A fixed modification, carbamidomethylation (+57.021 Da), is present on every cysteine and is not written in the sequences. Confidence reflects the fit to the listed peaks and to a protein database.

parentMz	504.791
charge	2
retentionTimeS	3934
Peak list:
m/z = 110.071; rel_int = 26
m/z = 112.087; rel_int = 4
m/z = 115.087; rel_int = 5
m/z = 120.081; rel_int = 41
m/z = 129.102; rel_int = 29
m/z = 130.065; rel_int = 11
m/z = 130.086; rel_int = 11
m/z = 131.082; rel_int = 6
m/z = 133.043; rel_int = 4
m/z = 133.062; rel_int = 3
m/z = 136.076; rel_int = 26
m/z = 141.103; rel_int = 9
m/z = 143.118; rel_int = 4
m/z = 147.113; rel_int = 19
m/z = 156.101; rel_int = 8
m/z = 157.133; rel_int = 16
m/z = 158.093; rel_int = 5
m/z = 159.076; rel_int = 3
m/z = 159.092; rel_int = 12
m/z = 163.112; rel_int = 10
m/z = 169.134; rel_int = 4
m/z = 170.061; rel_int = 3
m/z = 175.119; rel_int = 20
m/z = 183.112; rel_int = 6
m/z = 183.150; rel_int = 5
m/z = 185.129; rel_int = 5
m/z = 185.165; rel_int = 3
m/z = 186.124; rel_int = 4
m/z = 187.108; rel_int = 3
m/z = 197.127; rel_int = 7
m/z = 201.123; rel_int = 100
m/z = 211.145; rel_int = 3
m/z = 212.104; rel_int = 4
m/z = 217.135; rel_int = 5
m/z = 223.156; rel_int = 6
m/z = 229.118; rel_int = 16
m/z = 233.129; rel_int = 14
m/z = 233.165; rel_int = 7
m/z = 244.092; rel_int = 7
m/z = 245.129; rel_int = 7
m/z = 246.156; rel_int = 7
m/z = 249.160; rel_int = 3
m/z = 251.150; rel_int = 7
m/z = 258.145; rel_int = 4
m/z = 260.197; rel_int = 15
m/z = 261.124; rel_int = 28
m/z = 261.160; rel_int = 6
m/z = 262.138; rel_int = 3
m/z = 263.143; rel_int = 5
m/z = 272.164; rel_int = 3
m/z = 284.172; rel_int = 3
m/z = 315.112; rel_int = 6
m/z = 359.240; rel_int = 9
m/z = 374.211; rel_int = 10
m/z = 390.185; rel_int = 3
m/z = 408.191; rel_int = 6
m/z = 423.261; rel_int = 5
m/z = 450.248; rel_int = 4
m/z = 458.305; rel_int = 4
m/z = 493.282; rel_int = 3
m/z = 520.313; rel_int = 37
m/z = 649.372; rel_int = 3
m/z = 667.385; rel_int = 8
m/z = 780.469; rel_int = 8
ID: DILFPYIK 0.99
Share of listed intensity explained: 58%
Bonds covered: 6 of 7
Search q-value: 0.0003
Protein's organism: Oryctolagus cuniculus
Measured neutral mass: 1007.567 Da
Order not shown by the fragments: D1-I2
Fragment annotation:
m/z 120.081: F immonium
m/z 129.102: y1-H2O
m/z 130.086: y1-NH3
m/z 136.076: Y immonium
m/z 147.113: y1
m/z 201.123: a2
m/z 217.135: FP-CO internal
m/z 229.118: b2
m/z 233.129: PY-CO internal
m/z 233.165: LF-CO internal
m/z 245.129: FP internal
m/z 260.197: y2
m/z 261.124: PY internal
m/z 261.160: LF internal
m/z 408.191: FPY internal
m/z 423.261: y3
m/z 520.313: y4
m/z 667.385: y5
m/z 780.469: y6

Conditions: In terms of species, the sample is from Oryctolagus cuniculus. Conditions of this sample: material: brain-derived extracellular vesicles. Proteins were subjected to digestion with trypsin. MS/MS acquired on Orbitrap Exploris 240.